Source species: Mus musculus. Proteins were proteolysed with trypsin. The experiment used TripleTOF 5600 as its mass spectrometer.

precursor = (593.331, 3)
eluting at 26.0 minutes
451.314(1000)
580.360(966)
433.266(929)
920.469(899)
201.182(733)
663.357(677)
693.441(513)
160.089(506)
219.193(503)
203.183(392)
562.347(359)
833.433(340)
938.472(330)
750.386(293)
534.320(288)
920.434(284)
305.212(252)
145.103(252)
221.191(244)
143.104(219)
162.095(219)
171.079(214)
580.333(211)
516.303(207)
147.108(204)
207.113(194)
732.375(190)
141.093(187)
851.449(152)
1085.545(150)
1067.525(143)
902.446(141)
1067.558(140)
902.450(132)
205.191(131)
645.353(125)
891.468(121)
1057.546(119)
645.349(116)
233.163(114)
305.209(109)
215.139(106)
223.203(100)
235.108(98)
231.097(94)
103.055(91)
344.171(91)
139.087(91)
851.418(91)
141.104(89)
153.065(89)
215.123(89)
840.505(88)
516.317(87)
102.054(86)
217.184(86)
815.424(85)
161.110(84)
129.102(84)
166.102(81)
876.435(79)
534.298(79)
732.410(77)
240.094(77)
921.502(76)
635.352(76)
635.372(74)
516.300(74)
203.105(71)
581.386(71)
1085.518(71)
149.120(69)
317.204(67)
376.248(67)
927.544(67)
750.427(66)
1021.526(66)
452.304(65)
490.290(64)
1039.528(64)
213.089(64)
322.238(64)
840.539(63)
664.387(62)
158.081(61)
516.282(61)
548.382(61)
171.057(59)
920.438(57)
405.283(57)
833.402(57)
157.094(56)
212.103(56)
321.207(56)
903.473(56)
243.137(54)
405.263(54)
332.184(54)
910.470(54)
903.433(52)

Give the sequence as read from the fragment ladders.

Taking the precursor at m/z 593.331 with its charge of 3+, we get a neutral mass of 1776.971 Da.

y series, C-terminal end first, starting from the mass of water plus a proton (19.018):
y1 451.314: +432.296 = K(+304.21)
y2 580.360: +129.046 = E
y3 693.441: +113.081 = L/I
y4 840.505: +147.064 = F
y5 927.544: +87.039 = S
What remains between the final y ion and the whole peptide (MH+)? 850.43 = a gap, not read here

b ladder, read from the N-terminal end, beginning with a proton (1.007):
b1 433.266: +432.259 = Q with the terminal +304.21
b2 534.320: +101.054 = T
b3 663.357: +129.037 = E
b4 750.386: +87.029 = S
b5 851.449: +101.063 = T
b6 938.472: +87.023 = S
b7 1085.545: +147.073 = F
Between the last b ion and the whole peptide (MH+ - H2O): 674.42 = a gap, not read here

Matched peptide: [iTRAQ8plex]-QTESTSFLEK[iTRAQ8plex]. Calculated mass: 1776.972 Da. The mass differences alone cannot distinguish L from I.

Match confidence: firm
Assignments: y1 451.314 | y2 580.360 | b1 433.266 | b6-H2O 920.469 | b3 663.357 | y3 693.441 | y2-H2O 562.347 | b5-H2O 833.433 | b6 938.472 | b4 750.386 | b2 534.320 | cleaved tag 305.212 | b2-H2O 516.303 | internal SF-CO 207.113 | b4-H2O 732.375 | b5 851.449 | b7 1085.545 | b7-H2O 1067.525 | b3-H2O 645.353 | a7 1057.546 | internal SF 235.108 | internal TE 231.097 | y4 840.505 | imm. E 102.054 | a3 635.372 | y5 927.544 | a1 405.283 | a6 910.470